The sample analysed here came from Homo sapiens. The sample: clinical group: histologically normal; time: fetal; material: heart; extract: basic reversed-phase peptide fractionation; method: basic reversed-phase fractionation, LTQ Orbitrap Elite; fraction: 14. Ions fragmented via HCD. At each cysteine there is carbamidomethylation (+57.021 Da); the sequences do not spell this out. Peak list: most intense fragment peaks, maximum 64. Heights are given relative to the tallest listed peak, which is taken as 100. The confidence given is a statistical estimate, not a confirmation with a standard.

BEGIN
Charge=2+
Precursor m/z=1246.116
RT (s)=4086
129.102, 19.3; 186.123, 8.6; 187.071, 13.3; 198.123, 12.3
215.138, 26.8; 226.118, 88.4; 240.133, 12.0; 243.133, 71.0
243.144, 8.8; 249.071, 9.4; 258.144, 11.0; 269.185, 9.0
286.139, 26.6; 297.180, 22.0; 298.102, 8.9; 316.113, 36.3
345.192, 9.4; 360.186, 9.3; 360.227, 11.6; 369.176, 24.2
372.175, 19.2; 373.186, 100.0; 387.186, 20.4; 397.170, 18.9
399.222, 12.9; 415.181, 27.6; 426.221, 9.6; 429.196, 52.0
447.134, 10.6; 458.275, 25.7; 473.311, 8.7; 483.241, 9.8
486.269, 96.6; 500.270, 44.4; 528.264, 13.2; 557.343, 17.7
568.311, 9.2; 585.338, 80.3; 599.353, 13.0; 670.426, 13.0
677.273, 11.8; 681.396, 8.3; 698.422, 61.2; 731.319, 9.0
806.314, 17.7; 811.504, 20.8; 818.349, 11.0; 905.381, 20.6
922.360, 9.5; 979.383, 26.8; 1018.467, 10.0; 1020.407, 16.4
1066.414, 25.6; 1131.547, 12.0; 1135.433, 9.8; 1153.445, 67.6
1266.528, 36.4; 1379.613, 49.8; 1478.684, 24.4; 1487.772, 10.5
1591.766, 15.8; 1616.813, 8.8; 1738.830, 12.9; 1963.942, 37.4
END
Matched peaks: a2 = 215.138; b2 = 243.133; y2 = 249.071; EGV internal = 286.139; EEG-H2O internal = 298.102; EEG internal = 316.113; SSGK internal = 360.186; FLV internal = 360.227; b3 = 372.175; PQF internal = 373.186; EEGV internal = 415.181; b4 = 429.196; SDDE internal = 447.134; FLVL internal = 473.311; PQFL internal = 486.269; a5 = 500.270; b5 = 528.264; PQFLV internal = 585.338; PQFLVL internal = 698.422; y8 = 922.360; y9 = 979.383; y10 = 1066.414; y11-H2O = 1135.433; y11 = 1153.445; y12 = 1266.528; y13 = 1379.613; y14 = 1478.684; y15 = 1591.766; y16 = 1738.830; y18 = 1963.942
Assignment: IEEGVPQFLVLISSGKSDDEVDD [99%]
PTMs: none
Molecular formula: C108H171N25O42
Cleavages seen: 14 of 22
Source protein: Collagen alpha-3(VI) chain (COL6A3, P12111)
Location: 1332-1354
Species: Homo sapiens
Precursor neutral mass: 2490.217 Da
Residues the ladder does not order: I1-E2, P6-Q7, K16-V21